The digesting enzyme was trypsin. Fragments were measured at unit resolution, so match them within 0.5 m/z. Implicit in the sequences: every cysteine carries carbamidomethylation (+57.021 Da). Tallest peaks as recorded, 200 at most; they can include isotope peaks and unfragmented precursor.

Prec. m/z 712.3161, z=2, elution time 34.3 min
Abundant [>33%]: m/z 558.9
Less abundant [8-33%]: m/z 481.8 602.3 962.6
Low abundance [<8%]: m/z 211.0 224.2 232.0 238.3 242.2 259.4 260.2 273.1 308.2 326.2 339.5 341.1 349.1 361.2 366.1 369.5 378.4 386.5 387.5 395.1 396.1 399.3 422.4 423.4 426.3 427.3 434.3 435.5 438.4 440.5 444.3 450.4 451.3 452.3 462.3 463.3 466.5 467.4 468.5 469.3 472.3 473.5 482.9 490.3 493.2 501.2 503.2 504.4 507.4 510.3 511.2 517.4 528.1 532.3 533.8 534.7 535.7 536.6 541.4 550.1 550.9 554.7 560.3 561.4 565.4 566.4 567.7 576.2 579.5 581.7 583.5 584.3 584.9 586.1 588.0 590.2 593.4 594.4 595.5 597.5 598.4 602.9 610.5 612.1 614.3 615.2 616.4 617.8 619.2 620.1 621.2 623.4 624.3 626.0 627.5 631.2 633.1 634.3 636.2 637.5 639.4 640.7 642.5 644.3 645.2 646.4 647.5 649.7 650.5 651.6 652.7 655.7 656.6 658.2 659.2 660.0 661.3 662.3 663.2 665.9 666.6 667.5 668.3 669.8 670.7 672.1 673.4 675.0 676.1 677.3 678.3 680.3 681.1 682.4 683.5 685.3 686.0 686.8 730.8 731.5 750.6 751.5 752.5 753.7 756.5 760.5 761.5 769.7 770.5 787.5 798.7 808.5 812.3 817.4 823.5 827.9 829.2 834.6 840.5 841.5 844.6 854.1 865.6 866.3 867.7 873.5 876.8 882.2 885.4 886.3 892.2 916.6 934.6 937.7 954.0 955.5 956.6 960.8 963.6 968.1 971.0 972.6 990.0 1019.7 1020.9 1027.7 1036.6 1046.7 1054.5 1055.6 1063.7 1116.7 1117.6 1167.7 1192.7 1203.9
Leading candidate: GYSPGPGGNFEEGR (high)
Elemental formula: C61H86N18O22
Calculated mass: 1422.6164 Da
Precursor error: +0.9 ppm
Share of listed intensity explained: 68%
Measured neutral mass: 1422.618 Da
Cleavage: one end was not made by the enzyme
Order not fixed by the main ion series: G1-Y2, P6-G7, G8-R14
Peak labels: 481.8 [y9 2+], 510.3 [y10 2+], 550.1 [y11-H2O 2+], 558.9 [y11 2+], 593.4 [y12-H2O 2+], 602.3 [y12 2+], 808.5 [y7], 962.6 [y9], 963.6 [y9 isotope], 1019.7 [y10], 1020.9 [y10 isotope], 1116.7 [y11], 1117.6 [y11 isotope]